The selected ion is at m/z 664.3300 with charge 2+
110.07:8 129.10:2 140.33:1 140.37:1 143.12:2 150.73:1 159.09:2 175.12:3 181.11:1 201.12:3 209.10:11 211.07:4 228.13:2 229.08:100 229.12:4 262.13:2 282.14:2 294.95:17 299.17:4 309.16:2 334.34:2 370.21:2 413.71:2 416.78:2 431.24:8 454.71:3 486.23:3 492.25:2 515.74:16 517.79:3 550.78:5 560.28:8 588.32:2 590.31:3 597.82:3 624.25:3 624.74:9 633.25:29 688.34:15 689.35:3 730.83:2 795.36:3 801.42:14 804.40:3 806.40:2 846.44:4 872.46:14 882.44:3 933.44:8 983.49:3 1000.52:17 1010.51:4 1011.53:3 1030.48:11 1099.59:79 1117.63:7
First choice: (ac)-DAVQALQEAQGR (confidence 90%)
Monoisotopic mass: 1326.6528 Da
Precursor error: -5.5 ppm
Matched intensity: 58%
Backbone bonds with an ion: 8 of 11
From protein: C-type lectin domain family 11 member A (CLEC11A, Q9Y240)
Protein's organism: Homo sapiens
Fragment matches:
mz,ion
229.08,b2
1099.59,y10
1000.52,y9
688.34,y6
872.46,y8
801.42,y7
431.24,y4
560.28,y5
299.17,internal-AVQ
211.07,b2-H2O
983.49,y9-NH3
175.12,y1
228.13,internal-VQ
492.25,y9-NH3^2+
370.21,internal-AVQA

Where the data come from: Sampled organism(s): Homo sapiens. Digestion: trypsin. The spectra were recorded with HCD fragmentation.